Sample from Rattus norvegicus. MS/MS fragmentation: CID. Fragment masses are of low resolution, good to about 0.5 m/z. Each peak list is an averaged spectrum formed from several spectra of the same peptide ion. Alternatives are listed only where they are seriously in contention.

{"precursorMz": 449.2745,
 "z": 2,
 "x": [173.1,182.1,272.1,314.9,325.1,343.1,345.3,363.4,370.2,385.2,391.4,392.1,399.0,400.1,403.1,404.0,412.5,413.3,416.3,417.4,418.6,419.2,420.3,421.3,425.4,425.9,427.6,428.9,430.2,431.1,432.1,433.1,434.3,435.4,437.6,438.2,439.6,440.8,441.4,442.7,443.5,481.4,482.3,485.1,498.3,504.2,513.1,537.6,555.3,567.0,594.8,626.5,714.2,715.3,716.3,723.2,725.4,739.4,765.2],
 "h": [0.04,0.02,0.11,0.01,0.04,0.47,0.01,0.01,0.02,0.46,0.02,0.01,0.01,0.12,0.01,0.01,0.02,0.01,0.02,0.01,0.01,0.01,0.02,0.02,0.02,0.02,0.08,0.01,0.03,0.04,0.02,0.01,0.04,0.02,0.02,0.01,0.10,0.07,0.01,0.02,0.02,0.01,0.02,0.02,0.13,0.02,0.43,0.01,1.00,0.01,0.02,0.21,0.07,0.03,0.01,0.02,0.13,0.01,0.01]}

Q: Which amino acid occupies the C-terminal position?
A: That is arginine (R).

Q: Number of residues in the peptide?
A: The peptide is 7 residues long.

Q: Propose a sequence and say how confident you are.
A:
1) RWGLLPR: 0.95

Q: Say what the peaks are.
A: [(272.1, "y2"), (325.1, "b2-18"), (343.1, "b2"), (385.2, "y3"), (400.1, "b3"), (498.3, "y4"), (513.1, "b4"), (555.3, "y5"), (626.5, "b5")]

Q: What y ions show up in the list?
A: y2, y3, y4 and y5.

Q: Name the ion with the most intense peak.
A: At m/z 555.3 the ion is y5, which denotes the last 5 residues (GLLPR), charge 1+.

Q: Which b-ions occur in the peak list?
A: b2, b3, b4 and b5.